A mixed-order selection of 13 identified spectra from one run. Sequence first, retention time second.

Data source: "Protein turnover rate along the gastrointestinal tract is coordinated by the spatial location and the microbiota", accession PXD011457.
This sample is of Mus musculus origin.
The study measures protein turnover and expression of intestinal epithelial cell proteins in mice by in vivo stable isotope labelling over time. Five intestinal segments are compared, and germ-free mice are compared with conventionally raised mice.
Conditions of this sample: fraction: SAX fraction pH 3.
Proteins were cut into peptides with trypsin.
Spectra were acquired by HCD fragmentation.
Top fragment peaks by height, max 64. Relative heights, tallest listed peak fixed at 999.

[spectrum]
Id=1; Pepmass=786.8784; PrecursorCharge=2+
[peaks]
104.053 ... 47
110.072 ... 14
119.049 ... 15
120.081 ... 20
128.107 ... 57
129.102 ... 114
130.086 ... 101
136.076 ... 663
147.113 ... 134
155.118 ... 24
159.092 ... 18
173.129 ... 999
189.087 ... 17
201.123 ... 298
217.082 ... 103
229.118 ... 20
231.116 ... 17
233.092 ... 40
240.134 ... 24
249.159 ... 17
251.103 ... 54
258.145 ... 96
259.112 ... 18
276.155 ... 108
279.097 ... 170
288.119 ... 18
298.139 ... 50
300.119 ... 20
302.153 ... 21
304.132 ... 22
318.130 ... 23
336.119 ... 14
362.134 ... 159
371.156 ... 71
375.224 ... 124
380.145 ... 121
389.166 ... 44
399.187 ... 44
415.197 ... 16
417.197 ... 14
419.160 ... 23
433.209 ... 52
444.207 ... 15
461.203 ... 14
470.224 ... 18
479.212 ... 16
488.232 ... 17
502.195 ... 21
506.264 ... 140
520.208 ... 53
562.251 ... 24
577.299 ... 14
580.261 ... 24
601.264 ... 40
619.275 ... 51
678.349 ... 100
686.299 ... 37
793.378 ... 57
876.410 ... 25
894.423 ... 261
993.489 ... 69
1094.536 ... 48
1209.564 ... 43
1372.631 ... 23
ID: SIYDTVTDTAMVEK
Confidence in the match: near certain, 99%
Fragment annotation: 147.113 = y1 | 276.155 = y2 | 375.224 = y3 | 506.264 = y4 | 577.299 = y5 | 678.349 = y6 | 793.378 = y7 | 894.423 = y8 | 993.489 = y9 | 1094.536 = y10 | 1209.564 = y11 | 1372.631 = y12 | 201.123 = b2 | 479.212 = b4 | 580.261 = b5 | 129.102 = y1-H2O | 130.086 = y1-NH3 | 258.145 = y2-H2O | 876.410 = y8-H2O | 461.203 = b4-H2O | 562.251 = b5-H2O | 173.129 = a2 | 189.087 = int DT-CO | 217.082 = int DT | 229.118 = int VE | 231.116 = int MV | 251.103 = int YD-CO | 279.097 = int YD | 288.119 = int DTA | 300.119 = int TDT-H2O | 302.153 = int AMV | 304.132 = int TAM | 318.130 = int TDT | 362.134 = int YDT-H2O | 380.145 = int YDT | 389.166 = int TDTA | 417.197 = int DTVT | 419.160 = int DTAM | 104.053 = immonium M | 136.076 = immonium Y
Eluted at 61.5 min

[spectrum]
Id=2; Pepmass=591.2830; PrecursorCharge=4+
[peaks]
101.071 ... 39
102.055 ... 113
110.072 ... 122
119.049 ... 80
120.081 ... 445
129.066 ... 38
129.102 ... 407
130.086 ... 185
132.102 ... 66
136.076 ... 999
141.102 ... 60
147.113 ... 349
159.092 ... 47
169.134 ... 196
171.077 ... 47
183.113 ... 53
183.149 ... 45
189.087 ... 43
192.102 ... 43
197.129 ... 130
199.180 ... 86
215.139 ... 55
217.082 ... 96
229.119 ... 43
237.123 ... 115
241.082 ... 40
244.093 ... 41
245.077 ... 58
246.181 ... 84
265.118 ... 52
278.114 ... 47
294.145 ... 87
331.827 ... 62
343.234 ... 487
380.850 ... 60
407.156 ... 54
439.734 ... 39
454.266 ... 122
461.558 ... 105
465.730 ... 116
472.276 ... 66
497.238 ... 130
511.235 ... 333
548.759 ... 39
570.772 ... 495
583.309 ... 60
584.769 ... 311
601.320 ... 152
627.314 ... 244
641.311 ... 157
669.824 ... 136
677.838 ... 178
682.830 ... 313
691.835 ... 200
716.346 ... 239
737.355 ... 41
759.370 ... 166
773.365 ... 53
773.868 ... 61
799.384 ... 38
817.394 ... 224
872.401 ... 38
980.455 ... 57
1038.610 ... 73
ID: TNERRGFC[+57.0215]FITYTDEEPVK
Confidence in the match: near certain, 99%
Fragment annotation: 147.113 = y1 | 246.181 = y2 | 343.234 = y3 | 472.276 = y4 | 601.320 = y5 | 716.346 = y6 | 817.394 = y7 | 980.455 = y8 | 511.235 = b8 2+ | 584.769 = b9 2+ | 641.311 = b10 2+ | 691.835 = b11 2+ | 461.558 = b11 3+ | 773.365 = b12 2+ | 129.102 = y1-H2O | 130.086 = y1-NH3 | 454.266 = y4-H2O | 583.309 = y5-H2O | 799.384 = y7-H2O | 682.830 = b11-H2O 2+ | 872.401 = b14-H2O 2+ | 169.134 = int PV-CO | 189.087 = int TD-CO | 197.129 = int PV | 215.139 = int IT | 217.082 = int TD | 237.123 = int TY-CO | 244.093 = int NE | 245.077 = int DE | 265.118 = int TY | 102.055 = immonium E | 120.081 = immonium F | 136.076 = immonium Y | 773.868 = b12 2+ isotope
Eluted at 55.2 min

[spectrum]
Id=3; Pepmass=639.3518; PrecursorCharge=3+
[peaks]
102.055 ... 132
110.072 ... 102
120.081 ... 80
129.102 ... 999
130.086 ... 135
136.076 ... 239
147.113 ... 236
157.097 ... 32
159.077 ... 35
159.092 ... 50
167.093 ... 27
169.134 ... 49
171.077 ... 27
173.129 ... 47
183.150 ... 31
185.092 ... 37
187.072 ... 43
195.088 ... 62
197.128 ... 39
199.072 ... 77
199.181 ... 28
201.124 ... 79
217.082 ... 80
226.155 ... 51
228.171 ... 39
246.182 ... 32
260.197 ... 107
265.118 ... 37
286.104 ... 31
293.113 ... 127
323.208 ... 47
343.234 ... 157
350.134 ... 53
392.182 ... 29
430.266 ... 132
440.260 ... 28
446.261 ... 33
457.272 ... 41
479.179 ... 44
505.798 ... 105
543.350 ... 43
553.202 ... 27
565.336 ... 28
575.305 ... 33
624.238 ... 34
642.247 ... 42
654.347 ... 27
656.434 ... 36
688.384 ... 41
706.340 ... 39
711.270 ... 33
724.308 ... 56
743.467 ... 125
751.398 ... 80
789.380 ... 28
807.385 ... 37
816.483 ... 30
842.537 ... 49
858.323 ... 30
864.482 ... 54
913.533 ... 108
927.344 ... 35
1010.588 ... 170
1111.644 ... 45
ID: VKGEYEVTPPKLEGELK
Confidence in the match: near certain, 99%
Fragment annotation: 147.113 = y1 | 260.197 = y2 | 446.261 = y4 | 575.305 = y5 | 688.384 = y6 | 816.483 = y7 | 913.533 = y8 | 457.272 = y8 2+ | 1010.588 = y9 | 505.798 = y9 2+ | 1111.644 = y10 | 228.171 = b2 | 706.340 = b6 | 129.102 = y1-H2O | 130.086 = y1-NH3 | 323.208 = int PPK | 350.134 = int GEY | 392.182 = int YEV | 479.179 = int GEYE | 565.336 = int PPKLE | 654.347 = int PKLEGE | 102.055 = immonium E | 136.076 = immonium Y
Probably co-isolated: GHSDSSASESEVSLLSPVK [z=3] - 195.088 = b2 | 246.182 = y2 | 343.234 = y3 | 430.266 = y4 | 543.350 = y5 | 642.247 = b7 | 656.434 = y6 | 743.467 = y7 | 842.537 = y8 | 858.323 = b9
Eluted at 45.3 min

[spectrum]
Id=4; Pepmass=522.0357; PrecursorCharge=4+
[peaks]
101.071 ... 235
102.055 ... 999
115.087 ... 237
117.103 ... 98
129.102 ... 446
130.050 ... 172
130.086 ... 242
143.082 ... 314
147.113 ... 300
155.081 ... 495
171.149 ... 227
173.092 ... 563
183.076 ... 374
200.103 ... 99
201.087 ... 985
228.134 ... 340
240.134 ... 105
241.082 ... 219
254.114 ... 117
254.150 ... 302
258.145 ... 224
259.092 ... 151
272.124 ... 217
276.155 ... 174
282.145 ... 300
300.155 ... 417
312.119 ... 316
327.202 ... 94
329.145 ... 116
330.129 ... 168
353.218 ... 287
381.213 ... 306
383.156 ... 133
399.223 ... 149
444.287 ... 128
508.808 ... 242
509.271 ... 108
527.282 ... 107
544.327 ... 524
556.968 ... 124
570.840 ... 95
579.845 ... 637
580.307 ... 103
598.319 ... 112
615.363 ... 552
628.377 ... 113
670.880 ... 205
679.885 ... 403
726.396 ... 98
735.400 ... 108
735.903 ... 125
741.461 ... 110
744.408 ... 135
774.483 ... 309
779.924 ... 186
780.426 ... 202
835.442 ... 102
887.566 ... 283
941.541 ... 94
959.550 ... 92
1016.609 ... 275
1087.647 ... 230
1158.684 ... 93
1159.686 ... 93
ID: EAVVQAEEAAAEITRKLEK
Confidence in the match: near certain, 99%
Fragment annotation: 147.113 = y1 | 276.155 = y2 | 774.483 = y6 | 887.566 = y7 | 444.287 = y7 2+ | 1016.609 = y8 | 508.808 = y8 2+ | 1087.647 = y9 | 544.327 = y9 2+ | 1158.684 = y10 | 579.845 = y10 2+ | 615.363 = y11 2+ | 679.885 = y12 2+ | 744.408 = y13 2+ | 779.924 = y14 2+ | 201.087 = b2 | 300.155 = b3 | 399.223 = b4 | 527.282 = b5 | 598.319 = b6 | 129.102 = y1-H2O | 130.086 = y1-NH3 | 258.145 = y2-H2O | 570.840 = y10-H2O 2+ | 670.880 = y12-H2O 2+ | 735.400 = y13-H2O 2+ | 835.442 = y15-NH3 2+ | 183.076 = b2-H2O | 282.145 = b3-H2O | 381.213 = b4-H2O | 509.271 = b5-H2O | 580.307 = b6-H2O | 102.055 = a1 | 173.092 = a2 | 115.087 = int AA-CO | 143.082 = int AA | 200.103 = int QA | 228.134 = int VQ | 241.082 = int EE-H2O | 254.114 = int EAA-H2O | 259.092 = int EE | 272.124 = int EAA | 312.119 = int AEE-H2O | 327.202 = int VVQ | 329.145 = int QAE | 330.129 = int AEE | 101.071 = immonium Q | 735.903 = y13-H2O 2+ isotope | 780.426 = y14 2+ isotope | 1159.686 = y10 isotope
Eluted at 88.4 min

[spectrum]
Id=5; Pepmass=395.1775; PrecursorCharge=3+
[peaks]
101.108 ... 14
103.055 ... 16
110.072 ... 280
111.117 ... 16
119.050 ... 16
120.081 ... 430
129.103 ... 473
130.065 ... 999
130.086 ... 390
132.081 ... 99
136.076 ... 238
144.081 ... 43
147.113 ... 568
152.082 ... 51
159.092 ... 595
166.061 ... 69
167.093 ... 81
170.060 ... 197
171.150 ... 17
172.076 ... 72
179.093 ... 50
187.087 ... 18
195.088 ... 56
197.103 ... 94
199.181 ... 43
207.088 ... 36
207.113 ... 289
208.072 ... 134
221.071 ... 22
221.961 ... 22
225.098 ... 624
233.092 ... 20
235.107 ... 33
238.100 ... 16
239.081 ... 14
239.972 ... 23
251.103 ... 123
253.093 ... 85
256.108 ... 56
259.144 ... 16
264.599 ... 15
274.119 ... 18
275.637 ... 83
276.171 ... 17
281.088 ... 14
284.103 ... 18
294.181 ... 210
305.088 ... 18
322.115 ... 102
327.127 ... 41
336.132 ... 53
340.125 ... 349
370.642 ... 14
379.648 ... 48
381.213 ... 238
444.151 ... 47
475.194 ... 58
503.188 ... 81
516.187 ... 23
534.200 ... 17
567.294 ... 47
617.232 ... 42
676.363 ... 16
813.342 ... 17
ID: SHDYNWSFK
Confidence in the match: near certain, 99%
Fragment annotation: 147.113 = y1 | 294.181 = y2 | 381.213 = y3 | 567.294 = y4 | 225.098 = b2 | 340.125 = b3 | 503.188 = b4 | 617.232 = b5 | 129.103 = y1-H2O | 130.086 = y1-NH3 | 276.171 = y2-H2O | 275.637 = y4-NH3 2+ | 207.088 = b2-H2O | 322.115 = b3-H2O | 197.103 = a2 | 475.194 = a4 | 207.113 = int SF-CO | 235.107 = int SF | 253.093 = int HD | 256.108 = int WS-H2O | 274.119 = int WS | 101.108 = immonium K | 110.072 = immonium H | 120.081 = immonium F | 136.076 = immonium Y | 159.092 = immonium W
Eluted at 35.0 min

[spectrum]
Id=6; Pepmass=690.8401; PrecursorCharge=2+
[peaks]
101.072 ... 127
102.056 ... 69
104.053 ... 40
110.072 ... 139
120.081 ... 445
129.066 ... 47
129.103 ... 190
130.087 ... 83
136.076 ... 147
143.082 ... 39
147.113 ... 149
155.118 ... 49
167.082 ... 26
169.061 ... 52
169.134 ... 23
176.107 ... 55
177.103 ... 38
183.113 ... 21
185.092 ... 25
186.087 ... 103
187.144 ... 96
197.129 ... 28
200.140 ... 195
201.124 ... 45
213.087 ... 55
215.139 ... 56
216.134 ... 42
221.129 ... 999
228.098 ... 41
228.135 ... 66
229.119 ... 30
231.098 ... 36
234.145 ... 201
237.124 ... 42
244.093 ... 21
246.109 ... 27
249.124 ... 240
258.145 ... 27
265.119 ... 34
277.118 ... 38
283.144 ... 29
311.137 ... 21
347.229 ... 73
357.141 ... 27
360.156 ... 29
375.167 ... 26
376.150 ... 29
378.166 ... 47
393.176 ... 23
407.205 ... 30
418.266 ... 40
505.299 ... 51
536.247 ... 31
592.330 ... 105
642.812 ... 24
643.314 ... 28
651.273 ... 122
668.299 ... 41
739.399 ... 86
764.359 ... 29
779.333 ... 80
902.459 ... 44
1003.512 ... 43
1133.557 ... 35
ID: TFETYFSSALSK
Confidence in the match: near certain, 99%
Fragment annotation: 147.113 = y1 | 234.145 = y2 | 347.229 = y3 | 418.266 = y4 | 505.299 = y5 | 592.330 = y6 | 739.399 = y7 | 902.459 = y8 | 1003.512 = y9 | 249.124 = b2 | 378.166 = b3 | 129.103 = y1-H2O | 130.087 = y1-NH3 | 216.134 = y2-H2O | 360.156 = b3-H2O | 221.129 = a2 | 183.113 = int LS-H2O | 201.124 = int LS | 213.087 = int ET-H2O | 228.098 = int SSA-H2O | 231.098 = int ET | 237.124 = int TY-CO | 246.109 = int SSA | 265.119 = int TY | 277.118 = int FE | 283.144 = int YF-CO | 311.137 = int YF | 393.176 = int FSSA | 102.056 = immonium E | 120.081 = immonium F | 136.076 = immonium Y
Eluted at 78.8 min

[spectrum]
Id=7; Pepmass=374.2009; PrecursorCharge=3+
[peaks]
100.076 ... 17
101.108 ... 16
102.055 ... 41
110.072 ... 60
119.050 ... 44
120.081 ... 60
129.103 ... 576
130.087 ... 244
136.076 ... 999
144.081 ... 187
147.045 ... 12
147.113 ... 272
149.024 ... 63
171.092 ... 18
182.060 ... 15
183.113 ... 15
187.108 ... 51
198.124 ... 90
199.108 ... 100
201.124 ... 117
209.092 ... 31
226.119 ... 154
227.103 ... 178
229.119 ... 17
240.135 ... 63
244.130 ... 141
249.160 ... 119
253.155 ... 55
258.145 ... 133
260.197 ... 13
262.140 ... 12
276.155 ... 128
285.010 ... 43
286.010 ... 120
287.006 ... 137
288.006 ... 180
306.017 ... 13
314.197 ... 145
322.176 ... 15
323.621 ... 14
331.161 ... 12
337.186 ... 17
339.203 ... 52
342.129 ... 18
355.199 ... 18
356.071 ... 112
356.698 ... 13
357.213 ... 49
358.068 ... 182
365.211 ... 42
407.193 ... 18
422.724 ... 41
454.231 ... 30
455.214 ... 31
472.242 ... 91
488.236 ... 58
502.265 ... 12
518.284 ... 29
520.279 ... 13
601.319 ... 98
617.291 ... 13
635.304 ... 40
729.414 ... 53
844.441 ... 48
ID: LYDKIDPEK
Confidence in the match: near certain, 99%
Fragment annotation: 147.113 = y1 | 276.155 = y2 | 187.108 = y3 2+ | 488.236 = y4 | 601.319 = y5 | 729.414 = y6 | 365.211 = y6 2+ | 844.441 = y7 | 422.724 = y7 2+ | 520.279 = b4 | 129.103 = y1-H2O | 130.087 = y1-NH3 | 258.145 = y2-H2O | 355.199 = y3-H2O | 356.698 = y6-NH3 2+ | 502.265 = b4-H2O | 249.160 = a2 | 199.108 = int PE-CO | 201.124 = int ID-CO | 209.092 = int PE-H2O | 227.103 = int PE | 229.119 = int ID | 244.130 = int DK | 342.129 = int DPE | 357.213 = int DKI | 407.193 = int YDK | 455.214 = int IDPE | 472.242 = int DKID | 101.108 = immonium K | 102.055 = immonium E | 136.076 = immonium Y
Eluted at 16.7 min

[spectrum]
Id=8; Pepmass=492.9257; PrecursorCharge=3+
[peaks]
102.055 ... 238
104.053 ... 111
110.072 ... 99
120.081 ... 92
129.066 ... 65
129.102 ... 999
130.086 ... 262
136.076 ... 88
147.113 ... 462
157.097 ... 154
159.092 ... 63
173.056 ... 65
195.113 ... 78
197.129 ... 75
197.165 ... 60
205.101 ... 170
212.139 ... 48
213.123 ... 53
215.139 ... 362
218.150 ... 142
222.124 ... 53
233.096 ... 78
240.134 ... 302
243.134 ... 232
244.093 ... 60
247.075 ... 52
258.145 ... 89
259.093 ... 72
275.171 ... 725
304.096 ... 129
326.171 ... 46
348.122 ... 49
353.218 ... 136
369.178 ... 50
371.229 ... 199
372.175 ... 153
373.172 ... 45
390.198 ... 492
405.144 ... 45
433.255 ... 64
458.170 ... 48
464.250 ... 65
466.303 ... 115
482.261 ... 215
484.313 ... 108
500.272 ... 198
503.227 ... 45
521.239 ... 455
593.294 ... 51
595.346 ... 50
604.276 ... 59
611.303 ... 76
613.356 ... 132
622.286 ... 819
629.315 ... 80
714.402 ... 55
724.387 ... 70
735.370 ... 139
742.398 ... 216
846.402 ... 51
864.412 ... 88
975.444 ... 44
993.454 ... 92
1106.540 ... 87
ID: LEKLEEITMDGAK
Confidence in the match: near certain, 99%
Fragment annotation: 147.113 = y1 | 218.150 = y2 | 275.171 = y3 | 390.198 = y4 | 521.239 = y5 | 622.286 = y6 | 735.370 = y7 | 864.412 = y8 | 993.454 = y9 | 1106.540 = y10 | 243.134 = b2 | 371.229 = b3 | 484.313 = b4 | 613.356 = b5 | 742.398 = b6 | 129.102 = y1-H2O | 130.086 = y1-NH3 | 258.145 = y3-NH3 | 373.172 = y4-NH3 | 503.227 = y5-H2O | 604.276 = y6-H2O | 846.402 = y8-H2O | 975.444 = y9-H2O | 353.218 = b3-H2O | 466.303 = b4-H2O | 595.346 = b5-H2O | 724.387 = b6-H2O | 593.294 = b10-NH3 2+ | 215.139 = a2 | 714.402 = a6 | 129.066 = int GA | 173.056 = int DG | 205.101 = int TM-CO | 233.096 = int TM | 244.093 = int DGA | 247.075 = int MD | 259.093 = int EE | 304.096 = int MDG | 348.122 = int TMD | 372.175 = int LEE | 405.144 = int TMDG | 500.272 = int EKLE | 102.055 = immonium E | 104.053 = immonium M
Eluted at 41.1 min

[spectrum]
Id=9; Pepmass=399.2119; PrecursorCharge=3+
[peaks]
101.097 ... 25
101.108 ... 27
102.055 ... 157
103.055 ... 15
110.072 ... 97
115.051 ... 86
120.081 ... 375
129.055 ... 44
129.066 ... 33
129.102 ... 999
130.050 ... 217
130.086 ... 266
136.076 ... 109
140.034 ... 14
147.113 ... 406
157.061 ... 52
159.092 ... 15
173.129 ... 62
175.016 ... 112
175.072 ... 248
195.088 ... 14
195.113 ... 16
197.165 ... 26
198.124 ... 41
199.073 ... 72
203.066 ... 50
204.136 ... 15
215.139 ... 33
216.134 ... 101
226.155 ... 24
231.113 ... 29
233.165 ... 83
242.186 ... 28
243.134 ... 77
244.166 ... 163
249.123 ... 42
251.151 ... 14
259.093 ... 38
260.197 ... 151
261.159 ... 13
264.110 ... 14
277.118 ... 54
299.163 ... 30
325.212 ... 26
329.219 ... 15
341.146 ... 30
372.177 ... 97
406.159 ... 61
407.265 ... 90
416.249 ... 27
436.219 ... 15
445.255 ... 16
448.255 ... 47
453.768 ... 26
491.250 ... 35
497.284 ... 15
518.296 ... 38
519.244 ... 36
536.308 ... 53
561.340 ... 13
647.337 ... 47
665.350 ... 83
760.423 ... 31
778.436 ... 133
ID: DSSKLEEFIK
Confidence in the match: near certain, 99%
Fragment annotation: 147.113 = y1 | 260.197 = y2 | 407.265 = y3 | 204.136 = y3 2+ | 536.308 = y4 | 665.350 = y5 | 778.436 = y6 | 453.768 = y7 2+ | 497.284 = y8 2+ | 203.066 = b2 | 129.102 = y1-H2O | 130.086 = y1-NH3 | 242.186 = y2-H2O | 518.296 = y4-H2O | 647.337 = y5-H2O | 760.423 = y6-H2O | 445.255 = y7-NH3 2+ | 175.072 = a2 | 329.219 = int SKL | 372.177 = int LEE | 406.159 = int EEF | 416.249 = int SSKL | 519.244 = int LEEF | 101.108 = immonium K | 102.055 = immonium E | 120.081 = immonium F
Eluted at 42.6 min

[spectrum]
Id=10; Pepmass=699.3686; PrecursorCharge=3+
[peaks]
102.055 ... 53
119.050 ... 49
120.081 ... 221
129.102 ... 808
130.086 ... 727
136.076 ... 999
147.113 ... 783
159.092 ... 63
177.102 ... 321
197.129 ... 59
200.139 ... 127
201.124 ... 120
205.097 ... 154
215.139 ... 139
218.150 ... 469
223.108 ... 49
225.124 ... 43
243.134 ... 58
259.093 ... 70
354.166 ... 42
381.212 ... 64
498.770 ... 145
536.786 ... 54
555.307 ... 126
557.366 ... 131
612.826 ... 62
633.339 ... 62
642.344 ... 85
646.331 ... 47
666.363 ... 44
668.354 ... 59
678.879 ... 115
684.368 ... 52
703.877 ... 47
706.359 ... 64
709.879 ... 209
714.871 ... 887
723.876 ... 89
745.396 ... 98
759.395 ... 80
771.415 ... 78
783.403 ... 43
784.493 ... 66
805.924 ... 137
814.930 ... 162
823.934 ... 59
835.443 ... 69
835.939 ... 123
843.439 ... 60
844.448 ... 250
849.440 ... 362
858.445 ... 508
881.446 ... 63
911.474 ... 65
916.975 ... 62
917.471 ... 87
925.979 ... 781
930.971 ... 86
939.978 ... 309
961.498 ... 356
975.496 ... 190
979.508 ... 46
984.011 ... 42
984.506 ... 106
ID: GFIDGRAAQRLQDISSYAK
Confidence in the match: near certain, 99%
Fragment annotation: 147.113 = y1 | 218.150 = y2 | 381.212 = y3 | 205.097 = b2 | 646.331 = b6 | 536.786 = b10 2+ | 714.871 = b13 2+ | 771.415 = b14 2+ | 814.930 = b15 2+ | 858.445 = b16 2+ | 939.978 = b17 2+ | 975.496 = b18 2+ | 129.102 = y1-H2O | 130.086 = y1-NH3 | 200.139 = y2-H2O | 201.124 = y2-NH3 | 823.934 = y15-NH3 2+ | 881.446 = y16-NH3 2+ | 706.359 = b13-NH3 2+ | 805.924 = b15-H2O 2+ | 849.440 = b16-H2O 2+ | 930.971 = b17-H2O 2+ | 177.102 = a2 | 120.081 = immonium F | 136.076 = immonium Y
Eluted at 66.8 min

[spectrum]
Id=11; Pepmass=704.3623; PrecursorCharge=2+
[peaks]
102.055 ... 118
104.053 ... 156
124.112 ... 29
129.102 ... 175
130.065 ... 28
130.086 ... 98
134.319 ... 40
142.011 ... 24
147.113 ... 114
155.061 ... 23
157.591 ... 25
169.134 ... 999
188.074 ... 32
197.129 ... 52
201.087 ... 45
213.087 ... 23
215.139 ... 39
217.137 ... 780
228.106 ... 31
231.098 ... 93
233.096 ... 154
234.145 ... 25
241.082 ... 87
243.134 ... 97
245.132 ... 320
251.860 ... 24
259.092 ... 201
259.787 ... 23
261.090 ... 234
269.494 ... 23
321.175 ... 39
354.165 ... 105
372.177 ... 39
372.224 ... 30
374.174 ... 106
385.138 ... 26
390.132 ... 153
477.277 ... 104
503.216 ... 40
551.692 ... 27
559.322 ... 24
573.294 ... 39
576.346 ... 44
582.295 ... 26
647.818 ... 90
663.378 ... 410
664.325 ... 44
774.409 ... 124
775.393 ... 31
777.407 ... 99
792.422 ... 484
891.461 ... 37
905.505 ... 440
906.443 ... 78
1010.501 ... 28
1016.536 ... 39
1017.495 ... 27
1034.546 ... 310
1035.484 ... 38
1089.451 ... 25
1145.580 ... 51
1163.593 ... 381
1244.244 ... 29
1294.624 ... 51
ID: LMEELESVRSSK
Confidence in the match: near certain, 99%
Fragment annotation: 147.113 = y1 | 234.145 = y2 | 321.175 = y3 | 477.277 = y4 | 576.346 = y5 | 663.378 = y6 | 792.422 = y7 | 905.505 = y8 | 1034.546 = y9 | 1163.593 = y10 | 582.295 = y10 2+ | 1294.624 = y11 | 647.818 = y11 2+ | 245.132 = b2 | 374.174 = b3 | 503.216 = b4 | 129.102 = y1-H2O | 130.086 = y1-NH3 | 559.322 = y5-NH3 | 774.409 = y7-H2O | 775.393 = y7-NH3 | 1016.536 = y9-H2O | 1145.580 = y10-H2O | 573.294 = y10-H2O 2+ | 217.137 = a2 | 215.139 = int EL-CO | 231.098 = int EE-CO | 233.096 = int ME-CO | 241.082 = int EE-H2O | 243.134 = int EL | 259.092 = int EE | 261.090 = int ME | 354.165 = int EEL-H2O | 372.177 = int EEL | 390.132 = int MEE | 102.055 = immonium E | 104.053 = immonium M
Eluted at 31.7 min

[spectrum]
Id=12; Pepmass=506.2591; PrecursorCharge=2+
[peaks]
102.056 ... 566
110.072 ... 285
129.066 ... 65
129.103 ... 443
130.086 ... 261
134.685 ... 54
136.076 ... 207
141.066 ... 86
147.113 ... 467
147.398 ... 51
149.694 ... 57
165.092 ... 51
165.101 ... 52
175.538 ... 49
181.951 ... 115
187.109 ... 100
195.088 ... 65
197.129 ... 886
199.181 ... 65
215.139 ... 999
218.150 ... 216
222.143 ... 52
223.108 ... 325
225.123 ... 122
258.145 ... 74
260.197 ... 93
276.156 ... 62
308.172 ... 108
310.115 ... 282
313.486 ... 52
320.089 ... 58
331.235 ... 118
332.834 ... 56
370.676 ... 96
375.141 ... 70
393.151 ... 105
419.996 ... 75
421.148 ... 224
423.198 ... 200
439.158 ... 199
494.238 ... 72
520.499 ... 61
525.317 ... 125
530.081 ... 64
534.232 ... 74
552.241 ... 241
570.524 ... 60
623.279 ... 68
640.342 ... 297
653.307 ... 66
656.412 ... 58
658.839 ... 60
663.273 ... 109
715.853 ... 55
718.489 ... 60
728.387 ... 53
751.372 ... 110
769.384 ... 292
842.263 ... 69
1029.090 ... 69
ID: ELEDGHLAK
Confidence in the match: near certain, 99%
Fragment annotation: 147.113 = y1 | 218.150 = y2 | 331.235 = y3 | 525.317 = y5 | 640.342 = y6 | 769.384 = y7 | 129.103 = y1-H2O | 130.086 = y1-NH3 | 751.372 = y7-H2O | 225.123 = b2-H2O | 663.273 = b6-H2O | 102.056 = a1 | 215.139 = a2 | 195.088 = int GH | 308.172 = int GHL | 310.115 = int DGH | 423.198 = int DGHL | 439.158 = int EDGH | 110.072 = immonium H
Eluted at 10.0 min

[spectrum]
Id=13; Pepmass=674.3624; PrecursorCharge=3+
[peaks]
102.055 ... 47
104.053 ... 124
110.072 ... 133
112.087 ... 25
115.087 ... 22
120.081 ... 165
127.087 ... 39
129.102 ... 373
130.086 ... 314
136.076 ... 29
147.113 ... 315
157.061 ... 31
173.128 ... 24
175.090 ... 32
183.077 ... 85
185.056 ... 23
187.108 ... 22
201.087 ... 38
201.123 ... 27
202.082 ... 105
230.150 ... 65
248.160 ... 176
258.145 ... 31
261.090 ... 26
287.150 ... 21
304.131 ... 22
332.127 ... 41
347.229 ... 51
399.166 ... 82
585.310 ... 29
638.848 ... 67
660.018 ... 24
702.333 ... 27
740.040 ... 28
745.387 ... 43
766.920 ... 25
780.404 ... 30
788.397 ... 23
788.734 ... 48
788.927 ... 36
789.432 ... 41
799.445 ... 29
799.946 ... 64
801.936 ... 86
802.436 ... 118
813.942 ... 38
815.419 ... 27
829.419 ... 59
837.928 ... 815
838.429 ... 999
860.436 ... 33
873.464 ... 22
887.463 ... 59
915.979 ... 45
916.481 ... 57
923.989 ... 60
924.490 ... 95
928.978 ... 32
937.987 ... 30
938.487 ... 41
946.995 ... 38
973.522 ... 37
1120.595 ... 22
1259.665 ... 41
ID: SNLNRQFLFRPWDVTK
Confidence in the match: near certain, 99%
Fragment annotation: 147.113 = y1 | 248.160 = y2 | 347.229 = y3 | 745.387 = y6 | 202.082 = b2 | 585.310 = b5 | 860.436 = b7 | 973.522 = b8 | 1120.595 = b9 | 638.848 = b10 2+ | 837.928 = b13 2+ | 887.463 = b14 2+ | 937.987 = b15 2+ | 129.102 = y1-H2O | 130.086 = y1-NH3 | 230.150 = y2-H2O | 185.056 = b2-NH3 | 1259.665 = b10-NH3 | 829.419 = b13-NH3 2+ | 928.978 = b15-H2O 2+ | 173.128 = int VT-CO | 201.123 = int VT | 399.166 = int PWD | 112.087 = immonium R-NH3 | 120.081 = immonium F | 838.429 = b13 2+ isotope | 938.487 = b15 2+ isotope
Eluted at 73.1 min